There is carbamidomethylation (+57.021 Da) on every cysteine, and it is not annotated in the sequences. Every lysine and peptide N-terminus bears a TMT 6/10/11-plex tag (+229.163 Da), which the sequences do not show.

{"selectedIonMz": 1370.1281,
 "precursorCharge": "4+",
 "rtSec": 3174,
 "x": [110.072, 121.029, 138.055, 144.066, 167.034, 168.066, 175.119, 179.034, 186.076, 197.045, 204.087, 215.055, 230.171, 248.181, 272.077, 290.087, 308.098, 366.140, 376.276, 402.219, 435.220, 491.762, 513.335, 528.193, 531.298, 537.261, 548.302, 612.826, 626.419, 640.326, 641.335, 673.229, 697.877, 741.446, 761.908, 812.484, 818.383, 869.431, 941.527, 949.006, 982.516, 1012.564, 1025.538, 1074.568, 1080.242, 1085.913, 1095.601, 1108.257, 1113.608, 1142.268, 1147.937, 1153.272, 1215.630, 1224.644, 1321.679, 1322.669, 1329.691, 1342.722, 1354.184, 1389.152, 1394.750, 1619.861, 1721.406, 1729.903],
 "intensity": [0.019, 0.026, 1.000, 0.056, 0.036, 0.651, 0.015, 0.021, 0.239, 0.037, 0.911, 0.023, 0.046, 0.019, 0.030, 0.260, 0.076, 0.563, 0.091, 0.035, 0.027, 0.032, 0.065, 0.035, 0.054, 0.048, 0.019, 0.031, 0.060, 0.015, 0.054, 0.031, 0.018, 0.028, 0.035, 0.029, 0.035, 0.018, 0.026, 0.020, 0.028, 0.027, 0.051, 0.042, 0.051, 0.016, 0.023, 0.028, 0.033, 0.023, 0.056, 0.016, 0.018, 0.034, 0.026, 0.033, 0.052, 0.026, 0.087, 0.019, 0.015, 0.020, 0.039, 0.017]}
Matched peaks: 110.072: imm(H), 138.055: HexNAc fragment, 144.066: HexNAc fragment, 168.066: HexNAc-2H2O, 186.076: HexNAc-H2O, 204.087: HexNAc, 230.171: whole tag, 290.087: NeuGc-H2O, 308.098: NeuGc, 366.140: HexHexNAc, 376.276: y1, 402.219: b2, 435.220: b6^2, 491.762: b7^2, 513.335: y2, 528.193: Hex2HexNAc, 548.302: b8^2, 612.826: b9^2, 626.419: y3, 640.326: b4, 641.335: b10^2, 697.877: b11^2, 741.446: y4, 761.908: b12^2, 812.484: y5, 869.431: b6, 941.527: y6, 949.006: b15^2, 982.516: b7, 1012.564: y7, 1080.242: Y0^3, 1095.601: b8, 1113.608: y8, 1147.937: Y1^3, 1215.630: Y2^3, 1224.644: b9, 1342.722: y10, 1394.750: b11, 1619.861: Y0^2, 1721.406: Y1^2
Peptide candidates:
#1 GDTHTQILEGLQFN[Glycan:HexNAc4Hex5NeuGc2]LTQTAEADIHK isolated at M+2 (90%)
Explained intensity: 86% | Bond coverage: 18 of 24 | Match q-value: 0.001 | Taxon: Mus musculus | Measured neutral mass: 5476.483 Da (M+2 peak) | Order not shown by the fragments: G1-D2, T3-H4, T5-Q6, F13-L15, T16-Q17

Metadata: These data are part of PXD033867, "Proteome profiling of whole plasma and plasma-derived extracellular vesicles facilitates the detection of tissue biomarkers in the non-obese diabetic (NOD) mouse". Source species: Mus musculus. Plasma from pre-diabetic NOD mice (a type 1 diabetes model) was profiled as whole depleted plasma and as plasma-derived extracellular vesicle fractions. The aim was to test whether parallel analysis increases proteome depth and helps find tissue-enriched proteins. Sample details: strain: NOD; fraction: HiRIEF fraction 02. Proteins were subjected to digestion with trypsin. The mass spectrometer used was Q Exactive HF, with HCD as the fragmentation method.